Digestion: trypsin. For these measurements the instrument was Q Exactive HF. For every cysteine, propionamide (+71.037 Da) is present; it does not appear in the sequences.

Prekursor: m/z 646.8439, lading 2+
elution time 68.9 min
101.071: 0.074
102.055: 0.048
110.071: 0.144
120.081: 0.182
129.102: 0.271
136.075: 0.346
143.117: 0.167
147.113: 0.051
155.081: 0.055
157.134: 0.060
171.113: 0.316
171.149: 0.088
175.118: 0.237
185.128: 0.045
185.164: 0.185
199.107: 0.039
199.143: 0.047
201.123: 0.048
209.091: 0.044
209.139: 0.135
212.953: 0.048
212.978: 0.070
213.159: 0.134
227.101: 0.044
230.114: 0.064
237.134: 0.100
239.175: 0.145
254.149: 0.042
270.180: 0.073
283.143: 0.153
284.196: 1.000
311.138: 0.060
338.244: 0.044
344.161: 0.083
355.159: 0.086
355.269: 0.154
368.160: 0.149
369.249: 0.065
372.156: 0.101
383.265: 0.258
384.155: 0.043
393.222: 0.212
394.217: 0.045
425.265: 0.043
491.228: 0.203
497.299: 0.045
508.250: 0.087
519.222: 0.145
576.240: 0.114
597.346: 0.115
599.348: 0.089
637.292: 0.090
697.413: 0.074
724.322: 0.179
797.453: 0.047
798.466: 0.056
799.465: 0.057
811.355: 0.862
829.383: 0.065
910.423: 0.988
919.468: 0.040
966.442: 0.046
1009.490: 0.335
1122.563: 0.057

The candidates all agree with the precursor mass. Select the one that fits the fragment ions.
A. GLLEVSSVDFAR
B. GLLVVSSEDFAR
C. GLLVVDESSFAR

Candidate B. How many b and y ions match? 8 for A, 12 for B and 9 for C.

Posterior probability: 99%
Marked peaks: y1 175.118 | y3 393.222 | y4 508.250 | y5 637.292 | y6 724.322 | y7 811.355 | y8 910.423 | y9 1009.490 | y10 1122.563 | b2 171.113 | b3 284.196 | b4 383.265 | y4-NH3 491.228 | a2 143.117 | a4 355.269 | int VV-CO 171.149 | int LV-CO 185.164 | int VV 199.143 | int LV 213.159 | imm E 102.055 | imm F 120.081